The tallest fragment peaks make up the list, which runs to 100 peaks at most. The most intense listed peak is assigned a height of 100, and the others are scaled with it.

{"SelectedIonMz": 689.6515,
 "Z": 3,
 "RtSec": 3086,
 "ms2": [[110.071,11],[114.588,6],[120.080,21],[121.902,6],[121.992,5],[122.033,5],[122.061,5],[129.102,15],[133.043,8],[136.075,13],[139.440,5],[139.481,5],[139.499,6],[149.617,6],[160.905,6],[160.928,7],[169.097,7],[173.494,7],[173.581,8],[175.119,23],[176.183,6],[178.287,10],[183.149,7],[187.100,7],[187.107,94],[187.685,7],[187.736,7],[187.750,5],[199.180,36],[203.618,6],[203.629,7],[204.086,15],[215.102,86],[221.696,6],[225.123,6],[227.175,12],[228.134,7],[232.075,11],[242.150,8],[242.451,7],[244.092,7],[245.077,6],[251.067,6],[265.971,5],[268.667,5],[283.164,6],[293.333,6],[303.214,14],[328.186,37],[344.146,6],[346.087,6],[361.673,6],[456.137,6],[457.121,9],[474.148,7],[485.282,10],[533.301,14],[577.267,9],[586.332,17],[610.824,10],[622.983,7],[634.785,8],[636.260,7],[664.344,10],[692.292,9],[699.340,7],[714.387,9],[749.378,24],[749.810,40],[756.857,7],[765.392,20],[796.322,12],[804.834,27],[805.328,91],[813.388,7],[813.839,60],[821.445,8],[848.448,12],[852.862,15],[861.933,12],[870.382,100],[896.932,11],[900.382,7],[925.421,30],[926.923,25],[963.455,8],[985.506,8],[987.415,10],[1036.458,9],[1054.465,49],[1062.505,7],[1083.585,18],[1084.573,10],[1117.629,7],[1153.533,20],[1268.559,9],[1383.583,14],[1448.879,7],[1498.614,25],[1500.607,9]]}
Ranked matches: {"DVILQDDDVEC(+57.02)TMTEKR": 0.99}
PTMs: carbamidomethylation on C11
Theoretical neutral mass: 2065.9296 Da
Mass error: +1.5 ppm
Share of listed intensity explained: 61%
Bonds covered: 14 of 16
From protein: Protein kinase C eta type (PRKCH, P24723)
Location: 389-405
Taxon: Homo sapiens
Observed mass: 2065.933 Da
Residues whose order the peaks leave open: D1-V2, T14-E15
Peak annotations: Imm-C(cam) at 133.043, y1+ at 175.119, a2+ at 187.107, int(IL-CO) at 199.180, b2+ at 215.102, int(IL) at 227.175, int(LQ) at 242.150, int(QD) at 244.092, y2+ at 303.214, b3+ at 328.186, int(DVE) at 344.146, int(DDD) at 346.087, int(QDDD) at 474.148, y4+ at 533.301, y9++ at 577.267, y10++ at 634.785, y5+ at 664.344, y11++ at 692.292, y12++ at 749.810, y6+ at 765.392, y13-H2O++ at 804.834, y13-NH3++ at 805.328, y13++ at 813.839, y14++ at 870.382, y7+ at 925.421, y15++ at 926.923, y8-H2O+ at 1036.458, y8+ at 1054.465, y9+ at 1153.533, y10+ at 1268.559, y11+ at 1383.583, y12+ at 1498.614

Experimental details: The sample was taken from Homo sapiens. Sample details: strain: U2OS; material: cells; genotype: overexpression of TMEM55B-GFP; extract: GFP immunoprecipitation, gel bands. Peptides were produced with trypsin as the protease. The fragmentation method was HCD, and the measurements were made on Orbitrap Fusion Lumos.